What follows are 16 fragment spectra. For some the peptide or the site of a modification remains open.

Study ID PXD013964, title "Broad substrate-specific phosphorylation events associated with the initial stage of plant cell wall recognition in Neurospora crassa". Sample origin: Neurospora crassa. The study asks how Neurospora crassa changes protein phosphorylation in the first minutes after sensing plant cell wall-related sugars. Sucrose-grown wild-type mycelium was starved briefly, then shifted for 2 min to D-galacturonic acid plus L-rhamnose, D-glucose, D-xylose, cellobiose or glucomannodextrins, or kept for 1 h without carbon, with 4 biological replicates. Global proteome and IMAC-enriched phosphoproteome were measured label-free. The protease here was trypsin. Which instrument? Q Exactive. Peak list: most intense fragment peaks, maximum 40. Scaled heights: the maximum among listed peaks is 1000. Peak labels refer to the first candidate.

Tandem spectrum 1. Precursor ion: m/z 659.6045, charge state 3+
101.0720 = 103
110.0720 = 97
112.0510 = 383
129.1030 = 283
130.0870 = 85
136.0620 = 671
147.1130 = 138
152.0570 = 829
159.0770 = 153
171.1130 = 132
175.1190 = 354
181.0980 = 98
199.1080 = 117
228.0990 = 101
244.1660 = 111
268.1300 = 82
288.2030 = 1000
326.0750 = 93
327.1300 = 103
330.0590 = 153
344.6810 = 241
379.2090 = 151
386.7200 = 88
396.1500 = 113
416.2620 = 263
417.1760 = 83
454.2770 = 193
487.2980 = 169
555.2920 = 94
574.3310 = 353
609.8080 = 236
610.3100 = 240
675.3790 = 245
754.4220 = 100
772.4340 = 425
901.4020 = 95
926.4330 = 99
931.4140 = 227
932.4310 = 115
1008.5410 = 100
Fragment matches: 175.1190 = y1 +R, 288.2030 = y2 +I, 416.2620 = y4 +GA, 487.2980 = y5 +A, 574.3310 = y6 +S, 675.3790 = y7 +T, 772.4340 = y8 +P, 386.7200 = y8 2+, 159.0770 = b2 +TG, 326.0750 = b3 +S[+79.9663], 754.4220 = y8-H2O, 228.0990 = b3-H3PO4, 327.1300 = internal PND
Peptide candidates:
#1 TGS[+79.9663]PTSTS[+79.9663]PNDPTSAGAIR	0.65
#2 TGS[+79.9663]PTST[+79.9663]SPNDPTSAGAIR	0.10
#3 TGS[+79.9663]PTS[+79.9663]TSPNDPTSAGAIR	0.10
#4 TGS[+79.9663]PT[+79.9663]STSPNDPTSAGAIR	0.05
The fragments leave the site open.
Protein: RNA binding protein Jsn1 (NCU06199, Q7SBC4); Position in protein: 25-43

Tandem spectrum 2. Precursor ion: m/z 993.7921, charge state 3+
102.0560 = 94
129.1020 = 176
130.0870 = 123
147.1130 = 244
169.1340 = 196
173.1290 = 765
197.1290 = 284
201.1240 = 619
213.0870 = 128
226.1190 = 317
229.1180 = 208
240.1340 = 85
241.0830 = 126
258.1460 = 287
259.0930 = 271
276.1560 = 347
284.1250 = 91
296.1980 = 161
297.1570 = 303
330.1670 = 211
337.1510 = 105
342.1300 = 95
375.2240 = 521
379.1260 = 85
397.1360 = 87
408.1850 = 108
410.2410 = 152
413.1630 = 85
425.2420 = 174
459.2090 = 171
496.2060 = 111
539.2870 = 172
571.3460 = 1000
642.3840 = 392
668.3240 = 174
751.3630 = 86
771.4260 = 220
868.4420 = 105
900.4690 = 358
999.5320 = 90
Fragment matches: 147.1130 = y1 +K, 276.1560 = y2 +E, 375.2240 = y3 +V, 571.3460 = y5 +PV, 642.3840 = y6 +A, 771.4260 = y7 +E, 900.4690 = y8 +E, 999.5320 = y9 +V, 201.1240 = b2 +TV, 330.1670 = b3 +E, 459.2090 = b4 +E, 868.4420 = b8, 129.1020 = y1-H2O, 130.0870 = y1-NH3, 258.1460 = y2-H2O, 173.1290 = a2, 169.1340 = internal PV-CO, 197.1290 = internal PV, 226.1190 = internal PQ, 229.1180 = internal VE, 241.0830 = internal EE-H2O, 259.0930 = internal EE, 296.1980 = internal PVV, 297.1570 = internal PQA, 410.2410 = internal PQAL, 425.2420 = internal PVVE, 539.2870 = internal PQALE, 668.3240 = internal PQALEE, 102.0560 = Imm-E
Peptide candidates:
#1 TVEEPQALEETAAVET[+79.9663]SDVEEAPVVEK	0.45
#2 TVEEPQALEETAAVETS[+79.9663]DVEEAPVVEK	0.40
#3 TVEEPQALEET[+79.9663]AAVETSDVEEAPVVEK	0.05
The fragments leave the site open.
Protein: Uncharacterized protein (NCU01283, V5IMD1); Position in protein: 660-686

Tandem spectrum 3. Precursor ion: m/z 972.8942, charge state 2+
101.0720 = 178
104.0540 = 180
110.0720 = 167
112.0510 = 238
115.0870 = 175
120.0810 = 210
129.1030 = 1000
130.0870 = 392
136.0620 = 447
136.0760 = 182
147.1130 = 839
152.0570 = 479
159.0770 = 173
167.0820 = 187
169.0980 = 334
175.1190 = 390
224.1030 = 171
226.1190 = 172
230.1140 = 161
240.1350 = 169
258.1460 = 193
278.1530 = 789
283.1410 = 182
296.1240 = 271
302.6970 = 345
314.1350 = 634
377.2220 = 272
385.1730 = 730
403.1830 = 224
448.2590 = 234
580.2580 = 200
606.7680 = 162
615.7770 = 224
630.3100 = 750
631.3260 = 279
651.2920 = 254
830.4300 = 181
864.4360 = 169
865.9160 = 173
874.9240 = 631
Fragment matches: 147.1130 = y1 +K, 278.1530 = y2 +M, 377.2220 = y3 +V, 448.2590 = y4 +A, 129.1030 = y1-H2O, 130.0870 = y1-NH3, 230.1140 = internal SAA, 104.0540 = Imm-M, 120.0810 = Imm-F
Peptide candidates:
#1 ERLS[+79.9663]SFAS[+79.9663]DDSAAAVMK	0.25
#2 ERLS[+79.9663]S[+79.9663]FASDDSAAAVMK	0.20
#3 ERLSS[+79.9663]FAS[+79.9663]DDSAAAVMK	0.15
#4 ERLS[+79.9663]SFASDDS[+79.9663]AAAVMK	0.10
The fragments leave the site open.

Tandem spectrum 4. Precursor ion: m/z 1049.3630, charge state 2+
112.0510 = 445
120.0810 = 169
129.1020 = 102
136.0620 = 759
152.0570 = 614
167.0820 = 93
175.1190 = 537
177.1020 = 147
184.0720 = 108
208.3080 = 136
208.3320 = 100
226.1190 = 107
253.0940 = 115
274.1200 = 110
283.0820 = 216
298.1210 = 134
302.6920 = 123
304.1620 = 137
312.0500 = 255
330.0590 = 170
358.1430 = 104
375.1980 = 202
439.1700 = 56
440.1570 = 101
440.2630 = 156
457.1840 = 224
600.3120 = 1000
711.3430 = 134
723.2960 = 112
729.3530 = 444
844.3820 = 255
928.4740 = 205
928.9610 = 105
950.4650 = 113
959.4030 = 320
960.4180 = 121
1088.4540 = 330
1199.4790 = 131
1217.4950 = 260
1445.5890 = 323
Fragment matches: 175.1190 = y1 +R, 304.1620 = y2 +E, 375.1980 = y3 +A, 600.3120 = y5 +PQ, 729.3530 = y6 +E, 844.3820 = y7 +D, 959.4030 = y8 +D, 1088.4540 = y9 +E, 1217.4950 = y10 +E, 1445.5890 = y12 +PM, 723.2960 = y12 2+, 711.3430 = y6-H2O, 1199.4790 = y10-H2O, 274.1200 = b3-H3PO4, 177.1020 = a2, 226.1190 = internal PQ, 358.1430 = internal PME, 120.0810 = Imm-F
Peptide candidates:
#1 GFS[+79.9663]NS[+79.9663]PMEEDDEPQAER	0.99
PTMs: phosphorylation on S3 and phosphorylation on S5; Monoisotopic mass: 2096.7072 Da; Backbone bonds with an ion: 10 of 16; Protein: DnaJ family protein (NCU07414, Q7S1F9); Position in protein: 392-408

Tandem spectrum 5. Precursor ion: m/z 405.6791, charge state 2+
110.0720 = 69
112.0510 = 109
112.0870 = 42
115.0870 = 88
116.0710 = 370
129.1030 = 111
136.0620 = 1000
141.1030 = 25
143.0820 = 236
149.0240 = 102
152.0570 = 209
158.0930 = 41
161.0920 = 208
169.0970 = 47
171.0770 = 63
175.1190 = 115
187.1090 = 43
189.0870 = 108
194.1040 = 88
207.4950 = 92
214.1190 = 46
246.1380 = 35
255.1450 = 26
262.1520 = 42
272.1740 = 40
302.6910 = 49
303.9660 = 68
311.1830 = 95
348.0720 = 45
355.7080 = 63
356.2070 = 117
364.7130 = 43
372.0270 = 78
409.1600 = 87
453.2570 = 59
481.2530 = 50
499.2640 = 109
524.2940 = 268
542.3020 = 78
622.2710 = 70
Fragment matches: 175.1190 = y1 +R, 262.1520 = y2 +S, 143.0820 = b2 +AA, 214.1190 = b3 +A, 158.0930 = y1-NH3, 499.2640 = y5-H3PO4, 115.0870 = a2, 112.0870 = Imm-R-NH3
Peptide candidates:
#1 AAAS[+79.9663]APSR	0.80
#2 AAASAPS[+79.9663]R	0.10
The fragments leave the site open.
Protein: Uncharacterized protein (NCU05603, Q7S6W2); Position in protein: 116-123

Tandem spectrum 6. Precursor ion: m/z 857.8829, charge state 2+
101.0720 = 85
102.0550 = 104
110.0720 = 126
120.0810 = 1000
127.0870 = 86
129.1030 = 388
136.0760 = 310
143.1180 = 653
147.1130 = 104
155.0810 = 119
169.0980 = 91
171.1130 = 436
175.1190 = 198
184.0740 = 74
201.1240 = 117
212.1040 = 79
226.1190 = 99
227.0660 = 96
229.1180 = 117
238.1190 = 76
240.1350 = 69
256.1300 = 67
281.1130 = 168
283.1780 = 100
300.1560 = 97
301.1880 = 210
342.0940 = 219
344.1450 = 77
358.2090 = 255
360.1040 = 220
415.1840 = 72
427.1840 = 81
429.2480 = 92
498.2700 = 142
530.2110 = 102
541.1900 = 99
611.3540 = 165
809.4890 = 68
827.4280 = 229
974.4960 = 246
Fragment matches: 147.1130 = y1 +K, 301.1880 = y3 +PG, 358.2090 = y4 +G, 429.2480 = y5 +A, 171.1130 = b2 +AV, 300.1560 = b3 +E, 415.1840 = b4 +D, 530.2110 = b5 +D, 129.1030 = y1-H2O, 283.1780 = y3-H2O, 498.2700 = y6-H3PO4, 611.3540 = y7-H3PO4, 827.4280 = y9-H3PO4, 974.4960 = y10-H3PO4, 143.1180 = a2, 127.0870 = internal GP-CO, 155.0810 = internal GP, 201.1240 = internal VE-CO, 212.1040 = internal GPG, 226.1190 = internal AGP, 229.1180 = internal VE, 342.0940 = internal EDD-H2O, 344.1450 = internal VED, 360.1040 = internal EDD, 102.0550 = Imm-E, 120.0810 = Imm-F
Peptide candidates:
#1 AVEDDIFSELS[+79.9663]AGPGK	0.98
PTMs: phosphorylation on S11; Monoisotopic mass: 1713.7499 Da; Backbone bonds with an ion: 8 of 15; Protein: Double-strand-break repair protein rad21 (NCU03291, Q7SDW4); Position in protein: 222-237

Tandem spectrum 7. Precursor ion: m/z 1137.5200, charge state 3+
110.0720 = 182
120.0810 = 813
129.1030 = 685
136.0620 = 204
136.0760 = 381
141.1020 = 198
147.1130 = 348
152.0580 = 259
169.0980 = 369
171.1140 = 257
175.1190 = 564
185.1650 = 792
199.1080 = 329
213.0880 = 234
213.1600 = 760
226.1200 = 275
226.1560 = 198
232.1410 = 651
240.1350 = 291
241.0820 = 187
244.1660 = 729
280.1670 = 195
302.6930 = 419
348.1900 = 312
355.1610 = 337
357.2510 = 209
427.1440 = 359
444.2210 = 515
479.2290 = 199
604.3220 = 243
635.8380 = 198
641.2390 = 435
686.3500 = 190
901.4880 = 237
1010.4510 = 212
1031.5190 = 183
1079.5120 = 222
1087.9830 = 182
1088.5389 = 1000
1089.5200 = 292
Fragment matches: 175.1190 = y1 +R, 232.1410 = y2 +G, 444.2210 = y4 +PD, 686.3500 = y6 +EI, 199.1080 = b2 +TP, 901.4880 = b9, 1010.4510 = y19-H2O 2+, 280.1670 = b3-H2O, 171.1140 = a2, 604.3220 = internal PVAQHA, 110.0720 = Imm-H
Peptide candidates:
#1 TPVPVAQHAPT[+79.9663]PPPPAPESDDDEEGIEIPDGR	0.40
#2 TPVPVAQHAPTPPPPAPES[+79.9663]DDDEEGIEIPDGR	0.20
The fragments leave the site open.

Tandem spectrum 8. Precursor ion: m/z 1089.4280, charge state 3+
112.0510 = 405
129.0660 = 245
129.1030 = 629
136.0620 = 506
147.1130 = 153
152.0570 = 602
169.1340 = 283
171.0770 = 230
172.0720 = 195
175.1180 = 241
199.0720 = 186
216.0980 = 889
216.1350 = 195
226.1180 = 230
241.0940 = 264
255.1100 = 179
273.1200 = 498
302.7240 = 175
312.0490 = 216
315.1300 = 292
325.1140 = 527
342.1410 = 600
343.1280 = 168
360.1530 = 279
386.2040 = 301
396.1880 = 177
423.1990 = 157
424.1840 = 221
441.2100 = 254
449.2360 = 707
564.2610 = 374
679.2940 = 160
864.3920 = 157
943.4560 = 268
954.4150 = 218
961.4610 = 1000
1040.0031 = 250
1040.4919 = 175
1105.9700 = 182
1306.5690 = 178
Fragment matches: 147.1130 = y1 +K, 449.2360 = y5, 564.2610 = y6 +D, 679.2940 = y7 +D, 961.4610 = y10 +PGK, 216.0980 = b2 +TN, 273.1200 = b3 +G, 360.1530 = b4 +S, 129.1030 = y1-H2O, 216.1350 = y2-H2O, 943.4560 = y10-H2O, 199.0720 = b2-NH3, 255.1100 = b3-H2O, 342.1410 = b4-H2O, 343.1280 = b4-NH3, 441.2100 = b5-H2O, 172.0720 = internal NG
Peptide candidates:
#1 TNGSVSSLNGMDYSGS[+79.9663]EDES[+79.9663]KPGKDDGTGSK	0.15
#2 TNGSVSS[+79.9663]LNGMDYSGSEDES[+79.9663]KPGKDDGTGSK	0.10
#3 TNGSVSSLNGMDYS[+79.9663]GSEDES[+79.9663]KPGKDDGTGSK	0.10
#4 TNGSVSS[+79.9663]LNGMDYSGS[+79.9663]EDESKPGKDDGTGSK	0.05
The fragments leave the site open.

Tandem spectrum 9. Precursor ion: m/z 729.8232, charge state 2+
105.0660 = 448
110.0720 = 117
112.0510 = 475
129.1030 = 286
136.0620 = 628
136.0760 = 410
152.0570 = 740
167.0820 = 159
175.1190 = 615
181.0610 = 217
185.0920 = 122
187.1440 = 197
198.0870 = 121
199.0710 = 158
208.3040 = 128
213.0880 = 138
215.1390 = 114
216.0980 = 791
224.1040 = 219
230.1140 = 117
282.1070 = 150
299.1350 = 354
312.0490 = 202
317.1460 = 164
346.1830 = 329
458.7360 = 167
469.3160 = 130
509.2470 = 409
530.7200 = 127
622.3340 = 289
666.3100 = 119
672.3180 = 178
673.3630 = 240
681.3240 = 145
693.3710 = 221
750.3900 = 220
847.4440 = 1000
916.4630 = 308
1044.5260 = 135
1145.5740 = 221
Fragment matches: 175.1190 = y1 +R, 346.1830 = y3 +GN, 509.2470 = y4 +Y, 622.3340 = y5 +L, 693.3710 = y6 +A, 750.3900 = y7 +G, 847.4440 = y8 +P, 216.0980 = b2 +SQ, 317.1460 = b3 +T, 916.4630 = y9-H3PO4, 458.7360 = y9-H3PO4 2+, 1044.5260 = y10-H3PO4, 1145.5740 = y11-H3PO4, 198.0870 = b2-H2O, 199.0710 = b2-NH3, 299.1350 = b3-H2O, 230.1140 = internal QT, 136.0760 = Imm-Y
Peptide candidates:
#1 SQTQS[+79.9663]PGALYGNR	0.99
PTMs: phosphorylation on S5; Monoisotopic mass: 1457.6300 Da; Backbone bonds with an ion: 9 of 12; Protein: COPII coat assembly protein sec16 (sec16, Q9HEC9); Position in protein: 971-983

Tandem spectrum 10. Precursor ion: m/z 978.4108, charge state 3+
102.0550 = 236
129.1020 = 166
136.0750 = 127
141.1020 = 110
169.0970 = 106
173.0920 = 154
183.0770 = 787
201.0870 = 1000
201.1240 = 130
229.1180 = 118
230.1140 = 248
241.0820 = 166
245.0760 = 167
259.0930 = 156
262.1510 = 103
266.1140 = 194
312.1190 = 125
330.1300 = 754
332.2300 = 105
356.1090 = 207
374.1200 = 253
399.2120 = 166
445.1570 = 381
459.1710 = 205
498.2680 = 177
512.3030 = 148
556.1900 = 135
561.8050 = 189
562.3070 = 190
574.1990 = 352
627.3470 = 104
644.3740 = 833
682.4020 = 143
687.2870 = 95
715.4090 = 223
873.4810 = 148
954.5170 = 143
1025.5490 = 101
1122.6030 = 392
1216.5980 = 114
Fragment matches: 332.2300 = y3 +GKK, 644.3740 = y6 +PTN, 715.4090 = y7 +A, 873.4810 = y9 +SA, 1216.5980 = y12 +NND, 201.0870 = b2 +[+42.0106]-SA, 330.1300 = b3 +E, 459.1710 = b4 +E, 574.1990 = b5 +D, 687.2870 = b6 +L, 129.1020 = y1-H2O, 627.3470 = y6-NH3, 183.0770 = b2-H2O, 312.1190 = b3-H2O, 556.1900 = b5-H2O, 102.0550 = a1, 173.0920 = a2, 141.1020 = internal AP-CO, 169.0970 = internal AP, 201.1240 = internal DL-CO, 229.1180 = internal DL, 230.1140 = internal SAA, 241.0820 = internal EE-H2O, 245.0760 = internal ED, 259.0930 = internal EE, 356.1090 = internal EED-H2O, 374.1200 = internal EED, 445.1570 = internal AEED, 498.2680 = internal PTNGK, 136.0750 = Imm-Y
Peptide candidates:
#1 [+42.0106]-SAEEDLIDYS[+79.9663]DDELNNDSAAPTNGKK	0.70
#2 [+42.0106]-SAEEDLIDY[+79.9663]SDDELNNDSAAPTNGKK	0.20
The fragments leave the site open.
Protein: ATP-dependent RNA helicase SUB2 (NCU09076, Q7RW10); Position in protein: 2-27

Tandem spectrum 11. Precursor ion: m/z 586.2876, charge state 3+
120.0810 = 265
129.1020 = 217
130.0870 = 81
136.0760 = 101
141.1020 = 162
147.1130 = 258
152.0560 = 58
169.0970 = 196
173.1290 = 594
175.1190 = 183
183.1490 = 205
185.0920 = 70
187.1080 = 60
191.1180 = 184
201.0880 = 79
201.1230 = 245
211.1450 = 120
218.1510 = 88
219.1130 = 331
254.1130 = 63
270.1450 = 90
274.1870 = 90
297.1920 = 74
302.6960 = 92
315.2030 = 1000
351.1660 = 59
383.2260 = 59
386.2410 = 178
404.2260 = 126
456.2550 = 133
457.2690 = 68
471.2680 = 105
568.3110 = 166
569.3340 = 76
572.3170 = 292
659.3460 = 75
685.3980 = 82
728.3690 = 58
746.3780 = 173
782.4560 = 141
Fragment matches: 175.1190 = y1 +R, 404.2260 = y3 +QT, 201.1230 = b2 +SI, 569.3340 = b6, 572.3170 = y5-H3PO4, 659.3460 = y6-H3PO4, 746.3780 = y7-H3PO4, 270.1450 = b3-H2O, 383.2260 = b4-H2O, 173.1290 = a2
Peptide candidates:
#1 SISLAPSSGLSSS[+79.9663]VQTR	0.80
#2 SISLAPSSGLSS[+79.9663]SVQTR	0.10
The fragments leave the site open.
Protein: F-box domain-containing protein (NCU07746, Q7S1T2); Position in protein: 21-37

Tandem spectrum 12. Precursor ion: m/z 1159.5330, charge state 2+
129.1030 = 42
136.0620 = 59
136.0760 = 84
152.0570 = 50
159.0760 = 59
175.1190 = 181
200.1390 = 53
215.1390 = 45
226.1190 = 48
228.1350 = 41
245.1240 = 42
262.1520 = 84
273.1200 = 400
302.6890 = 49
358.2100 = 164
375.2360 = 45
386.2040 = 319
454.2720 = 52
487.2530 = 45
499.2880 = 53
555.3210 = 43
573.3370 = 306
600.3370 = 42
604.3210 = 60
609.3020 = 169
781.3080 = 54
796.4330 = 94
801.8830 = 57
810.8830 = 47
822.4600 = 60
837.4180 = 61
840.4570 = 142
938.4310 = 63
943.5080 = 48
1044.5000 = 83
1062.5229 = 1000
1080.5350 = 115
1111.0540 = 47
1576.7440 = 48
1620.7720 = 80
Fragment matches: 175.1190 = y1 +R, 375.2360 = y3 +SL, 573.3370 = y5 +PT, 938.4310 = y8 +PTS[+79.9663], 159.0760 = b2 +SA, 273.1200 = b3 +N, 386.2040 = b4 +L, 499.2880 = b5 +I, 600.3370 = b6 +T, 358.2100 = y3-NH3, 555.3210 = y5-H2O, 840.4570 = y8-H3PO4, 1620.7720 = y15-H3PO4, 810.8830 = y15-H3PO4 2+, 245.1240 = a3, 200.1390 = internal NL-CO, 215.1390 = internal IT, 226.1190 = internal PQ, 228.1350 = internal NL
Peptide candidates:
#1 SANLITPQDSSHEPTS[+79.9663]PTSLR	0.85
#2 SANLITPQDSSHEPT[+79.9663]SPTSLR	0.05
The fragments leave the site open.
PTMs: phosphorylation on S16; Monoisotopic mass: 2317.0587 Da; Backbone bonds with an ion: 9 of 20; Protein: non-specific serine/threonine protein kinase (stk-30, Q7RX41); Position in protein: 172-192

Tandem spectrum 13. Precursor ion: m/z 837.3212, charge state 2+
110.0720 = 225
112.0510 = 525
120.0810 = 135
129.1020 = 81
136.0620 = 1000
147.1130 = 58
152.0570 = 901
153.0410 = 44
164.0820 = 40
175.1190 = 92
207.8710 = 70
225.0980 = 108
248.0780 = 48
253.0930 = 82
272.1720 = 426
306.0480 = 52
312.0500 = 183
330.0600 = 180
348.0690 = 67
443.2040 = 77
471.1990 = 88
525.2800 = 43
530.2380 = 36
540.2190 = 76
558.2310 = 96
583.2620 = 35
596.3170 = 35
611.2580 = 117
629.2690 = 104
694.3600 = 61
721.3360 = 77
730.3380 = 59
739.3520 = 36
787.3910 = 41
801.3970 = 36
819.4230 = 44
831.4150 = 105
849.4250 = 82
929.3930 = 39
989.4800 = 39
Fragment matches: 175.1190 = y1 +R, 272.1720 = y2 +P, 471.1990 = b4, 558.2310 = b5 +S, 629.2690 = b6 +A, 525.2800 = y5-H3PO4, 596.3170 = y6-H3PO4, 540.2190 = b5-H2O, 611.2580 = b6-H2O, 443.2040 = a4, 530.2380 = a5, 110.0720 = Imm-H, 120.0810 = Imm-F
Peptide candidates:
#1 AFDHSAPSS[+79.9663]APSS[+79.9663]PR	0.50
#2 AFDHSAPS[+79.9663]SAPSS[+79.9663]PR	0.45
The fragments leave the site open.
Protein: Protein phosphatase type 1 complex subunit Hex2/Reg1 (NCU09310, V5IQL7); Position in protein: 52-66

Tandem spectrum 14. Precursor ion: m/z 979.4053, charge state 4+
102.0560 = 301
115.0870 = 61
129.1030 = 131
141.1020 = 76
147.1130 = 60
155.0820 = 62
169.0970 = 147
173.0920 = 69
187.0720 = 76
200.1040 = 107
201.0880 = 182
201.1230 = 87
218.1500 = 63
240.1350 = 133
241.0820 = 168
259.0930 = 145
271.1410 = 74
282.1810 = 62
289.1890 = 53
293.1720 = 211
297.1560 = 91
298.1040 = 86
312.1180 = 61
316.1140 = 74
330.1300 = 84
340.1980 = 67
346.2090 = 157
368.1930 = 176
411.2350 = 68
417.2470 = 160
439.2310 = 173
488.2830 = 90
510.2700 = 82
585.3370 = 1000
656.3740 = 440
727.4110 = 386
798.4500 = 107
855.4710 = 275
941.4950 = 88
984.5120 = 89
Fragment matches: 147.1130 = y1 +K, 218.1500 = y2 +A, 289.1890 = y3 +A, 346.2090 = y4 +G, 417.2470 = y5 +A, 488.2830 = y6 +A, 585.3370 = y7 +P, 293.1720 = y7 2+, 656.3740 = y8 +A, 727.4110 = y9 +A, 798.4500 = y10 +A, 855.4710 = y11 +G, 984.5120 = y12 +E, 201.1230 = b2 +LS, 941.4950 = b9, 129.1030 = y1-H2O, 282.1810 = b3-H2O, 141.1020 = internal PA-CO, 169.0970 = internal PA, 173.0920 = internal AE-CO, 187.0720 = internal DA, 200.1040 = internal GAA, 201.0880 = internal AE, 240.1350 = internal APA, 241.0820 = internal EE-H2O, 259.0930 = internal EE, 271.1410 = internal GAAA, 297.1560 = internal PAAG, 298.1040 = internal DAE-H2O, 312.1180 = internal EEA-H2O, 316.1140 = internal DAE, 330.1300 = internal EEA, 368.1930 = internal PAAGA, 439.2310 = internal PAAGAA, 102.0560 = Imm-E
Peptide candidates:
#1 LSVDETKPAPAAANGNDS[+79.9663]DAES[+79.9663]GDEEAEEGAAAPAAGAAK	0.80

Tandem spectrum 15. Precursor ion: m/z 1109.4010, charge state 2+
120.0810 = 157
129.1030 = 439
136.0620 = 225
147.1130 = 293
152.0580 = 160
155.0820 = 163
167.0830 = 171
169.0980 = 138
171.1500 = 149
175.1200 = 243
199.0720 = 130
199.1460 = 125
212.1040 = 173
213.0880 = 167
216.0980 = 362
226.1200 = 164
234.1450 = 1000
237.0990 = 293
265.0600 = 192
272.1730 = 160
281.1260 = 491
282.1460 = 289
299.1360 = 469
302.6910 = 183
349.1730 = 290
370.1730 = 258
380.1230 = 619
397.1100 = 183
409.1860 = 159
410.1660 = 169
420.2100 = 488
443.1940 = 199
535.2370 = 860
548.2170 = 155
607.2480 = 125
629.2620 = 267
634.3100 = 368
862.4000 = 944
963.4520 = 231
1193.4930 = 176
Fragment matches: 147.1130 = y1 +K, 234.1450 = y2 +S, 349.1730 = y3 +D, 420.2100 = y4 +A, 535.2370 = y5 +D, 634.3100 = y6 +V, 862.4000 = y8 +PM, 963.4520 = y9 +T, 1193.4930 = y11 +DD, 216.0980 = b2 +NT, 397.1100 = b3 +T[+79.9663], 129.1030 = y1-H2O, 199.0720 = b2-NH3, 299.1360 = b3-H3PO4, 370.1730 = b4-H3PO4, 443.1940 = internal PMVD, 629.2620 = internal PMVDAD, 120.0810 = Imm-F
Peptide candidates:
#1 NTT[+79.9663]AGS[+79.9663]EGFDDTPMVDADSK	0.95
PTMs: phosphorylation on T3 and phosphorylation on S6; Monoisotopic mass: 2216.7858 Da; Backbone bonds with an ion: 11 of 19; Protein: TATA-binding protein-associated factor mot1 (crf8-1, U9W3M5); Position in protein: 248-267

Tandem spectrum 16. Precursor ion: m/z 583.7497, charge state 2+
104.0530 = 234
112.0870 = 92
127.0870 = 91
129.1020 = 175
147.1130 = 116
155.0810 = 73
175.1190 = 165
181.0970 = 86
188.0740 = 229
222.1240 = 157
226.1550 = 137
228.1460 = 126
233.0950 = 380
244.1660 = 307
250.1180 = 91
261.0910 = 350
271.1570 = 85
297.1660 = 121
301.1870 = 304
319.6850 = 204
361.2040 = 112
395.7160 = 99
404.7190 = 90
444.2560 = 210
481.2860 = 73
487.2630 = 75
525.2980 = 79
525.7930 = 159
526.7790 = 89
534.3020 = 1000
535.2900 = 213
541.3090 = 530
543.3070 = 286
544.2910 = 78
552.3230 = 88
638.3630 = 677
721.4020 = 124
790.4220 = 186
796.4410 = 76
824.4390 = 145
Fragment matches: 175.1190 = y1 +R, 444.2560 = y4 +PAT, 541.3090 = y5 +P, 271.1570 = y5 2+, 638.3630 = y6 +P, 319.6850 = y6 2+, 261.0910 = b2 +ME, 721.4020 = y7-H3PO4, 361.2040 = y7-H3PO4 2+, 404.7190 = y8-H3PO4 2+, 233.0950 = a2, 104.0530 = Imm-M, 112.0870 = Imm-R-NH3
Peptide candidates:
#1 MEST[+79.9663]PPPATR	0.98
PTMs: phosphorylation on T4; Monoisotopic mass: 1165.4839 Da; Backbone bonds with an ion: 5 of 9; Protein: Coronin (crn, Q7RXM4); Position in protein: 427-436